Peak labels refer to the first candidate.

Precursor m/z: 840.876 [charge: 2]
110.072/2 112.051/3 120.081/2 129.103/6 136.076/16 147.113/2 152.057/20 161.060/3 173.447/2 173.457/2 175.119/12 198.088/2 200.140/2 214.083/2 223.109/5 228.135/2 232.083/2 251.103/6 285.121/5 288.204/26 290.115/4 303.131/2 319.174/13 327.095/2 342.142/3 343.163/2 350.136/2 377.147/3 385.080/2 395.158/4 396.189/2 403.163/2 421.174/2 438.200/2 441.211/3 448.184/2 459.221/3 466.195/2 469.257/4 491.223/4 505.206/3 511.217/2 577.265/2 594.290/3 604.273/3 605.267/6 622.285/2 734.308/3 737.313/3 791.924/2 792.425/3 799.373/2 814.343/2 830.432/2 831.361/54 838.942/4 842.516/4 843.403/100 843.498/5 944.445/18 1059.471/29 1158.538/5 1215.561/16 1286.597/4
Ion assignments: 175.119 is y(1), 319.174 is y(3), 491.223 is y(5), 605.267 is y(6), 734.308 is y(7), 831.361 is y(8), 944.445 is y(9), 1059.471 is y(10), 1158.538 is y(11), 1215.561 is y(12), 1286.597 is y(13), 251.103 is b(2), 395.158 is b(4), 466.195 is b(5), 622.285 is b(7), 737.313 is b(8), 814.343 is y(8)-NH3, 290.115 is b(3)-H2O, 377.147 is b(4)-H2O, 448.184 is b(5)-H2O, 505.206 is b(6)-H2O, 604.273 is b(7)-H2O, 223.109 is a(2), 438.200 is a(5), 594.290 is a(7), 228.135 is int. AGV, 303.131 is int. SGSA, 343.163 is int. AGVD, 136.076 is immonium Y
Leading candidate: YSGSAGVDLPENGDGSR - high
Modifications: none | Formula: C68H105N21O29 | Calculated monoisotopic mass: 1679.7387 Da | Cleavages seen: 12 of 16 | Order not fixed by the main ion series: Y1-S2, G3-S4, G13-D14, G15-S16

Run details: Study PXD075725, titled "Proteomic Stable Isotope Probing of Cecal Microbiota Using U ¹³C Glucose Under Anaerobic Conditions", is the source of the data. For digestion, trypsin was used. The mass spectrometer used was Orbitrap Fusion Lumos, with HCD as the fragmentation method.